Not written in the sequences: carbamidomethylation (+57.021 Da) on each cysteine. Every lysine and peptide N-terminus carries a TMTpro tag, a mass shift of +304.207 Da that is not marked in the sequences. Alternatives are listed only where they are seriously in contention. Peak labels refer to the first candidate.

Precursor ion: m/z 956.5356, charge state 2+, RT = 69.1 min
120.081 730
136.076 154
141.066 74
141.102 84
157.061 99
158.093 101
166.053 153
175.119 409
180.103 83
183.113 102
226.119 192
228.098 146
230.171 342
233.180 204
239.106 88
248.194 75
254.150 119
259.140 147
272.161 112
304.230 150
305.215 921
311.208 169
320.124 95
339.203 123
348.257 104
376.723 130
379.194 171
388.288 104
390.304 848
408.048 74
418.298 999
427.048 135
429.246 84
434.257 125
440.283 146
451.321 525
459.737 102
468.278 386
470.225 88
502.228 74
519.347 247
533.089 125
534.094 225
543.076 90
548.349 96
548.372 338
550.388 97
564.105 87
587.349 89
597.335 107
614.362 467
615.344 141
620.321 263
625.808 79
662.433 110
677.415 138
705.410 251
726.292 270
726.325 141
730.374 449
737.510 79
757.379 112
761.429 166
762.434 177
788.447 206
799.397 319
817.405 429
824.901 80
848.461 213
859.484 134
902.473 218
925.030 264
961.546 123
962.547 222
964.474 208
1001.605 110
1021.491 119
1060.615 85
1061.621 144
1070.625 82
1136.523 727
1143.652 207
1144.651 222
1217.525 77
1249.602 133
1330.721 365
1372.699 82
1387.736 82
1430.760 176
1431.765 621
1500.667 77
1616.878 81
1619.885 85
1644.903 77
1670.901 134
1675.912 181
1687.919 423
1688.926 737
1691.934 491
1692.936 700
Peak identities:
| m/z | ion |
|---|---|
| 175.119 | y1 |
| 614.362 | y6 |
| 761.429 | y7 |
| 848.461 | y8 |
| 961.546 | y9 |
| 1060.615 | y10 |
| 418.298 | b1 |
| 519.347 | b2 |
| 705.410 | b4 |
| 158.093 | y1-NH3 |
| 259.140 | y2-NH3 |
| 429.246 | y4-NH3 |
| 597.335 | y6-NH3 |
| 1143.652 | y11-CH4SO |
| 1430.760 | y14-CH4SO |
| 788.447 | b5-CH4SO |
| 390.304 | a1 |
| 548.372 | a3 |
| 677.415 | a4 |
| 226.119 | PAG internal |
| 254.150 | GIT-H2O internal |
| 272.161 | GIT internal |
| 339.203 | PAGI internal |
| 120.081 | imm. F |
| 305.215 | whole tag |
| 1144.651 | y11-CH4SO M+1 |
Ranked matches: {"ITGEM[Oxidation]VLSFPAGITR": "99%"}
Error: +5.6 ppm
Share of listed intensity explained: 35%
Bond coverage: 9 of 14
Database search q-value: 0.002
Residues the ladder does not order: G3-E4, P10-T14

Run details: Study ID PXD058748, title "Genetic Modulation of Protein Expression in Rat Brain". The sample was obtained from Rattus norvegicus. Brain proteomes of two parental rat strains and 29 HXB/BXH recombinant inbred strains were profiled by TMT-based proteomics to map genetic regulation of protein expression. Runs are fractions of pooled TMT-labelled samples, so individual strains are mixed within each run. Conditions of this sample: material: whole brain. The proteins were cleaved with trypsin. Acquired on Orbitrap Fusion with HCD.